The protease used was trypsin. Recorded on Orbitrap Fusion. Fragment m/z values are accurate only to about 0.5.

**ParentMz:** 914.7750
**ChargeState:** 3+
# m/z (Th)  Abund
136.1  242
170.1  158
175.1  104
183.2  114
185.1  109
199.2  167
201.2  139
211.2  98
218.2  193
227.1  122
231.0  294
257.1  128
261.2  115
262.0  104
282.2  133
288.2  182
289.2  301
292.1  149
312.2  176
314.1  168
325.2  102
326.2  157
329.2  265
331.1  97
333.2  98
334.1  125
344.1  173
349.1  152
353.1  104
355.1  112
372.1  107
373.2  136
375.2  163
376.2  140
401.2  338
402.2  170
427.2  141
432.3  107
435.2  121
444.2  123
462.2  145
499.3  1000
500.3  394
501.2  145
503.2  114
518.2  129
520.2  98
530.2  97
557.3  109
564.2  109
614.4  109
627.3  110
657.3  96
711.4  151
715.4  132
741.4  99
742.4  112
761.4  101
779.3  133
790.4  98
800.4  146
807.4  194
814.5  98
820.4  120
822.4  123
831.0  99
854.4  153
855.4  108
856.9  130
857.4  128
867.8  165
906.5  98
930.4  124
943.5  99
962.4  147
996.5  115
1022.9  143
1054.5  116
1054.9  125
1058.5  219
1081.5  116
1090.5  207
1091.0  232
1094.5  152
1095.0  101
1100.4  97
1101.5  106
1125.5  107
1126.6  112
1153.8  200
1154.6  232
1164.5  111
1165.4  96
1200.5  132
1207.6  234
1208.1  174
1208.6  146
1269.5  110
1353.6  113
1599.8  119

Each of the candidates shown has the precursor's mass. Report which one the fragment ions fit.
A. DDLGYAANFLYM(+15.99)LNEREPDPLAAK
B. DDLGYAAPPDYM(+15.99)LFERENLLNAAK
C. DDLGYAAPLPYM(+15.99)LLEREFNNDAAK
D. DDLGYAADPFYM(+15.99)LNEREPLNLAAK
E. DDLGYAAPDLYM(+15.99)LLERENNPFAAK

A.

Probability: 0.99
Fragment ions: 136.1: immonium Y, 201.2: y(2)-NH3 or b(4)++, 218.2: y(2), 231.0: b(2), 289.2: y(3), 326.2: b(3)-H2O, 344.1: b(3), 373.2: a(4), 401.2: b(4), 499.3: y(5), 500.3: y(5) isotope, 564.2: b(5), 614.4: y(6), 711.4: y(7), 800.4: b(14)-H2O++ or y(21)+++, 820.4: b(8), 996.5: y(9), 1054.5: y(18)++, 1125.5: y(10), 1599.8: b(14)-H2O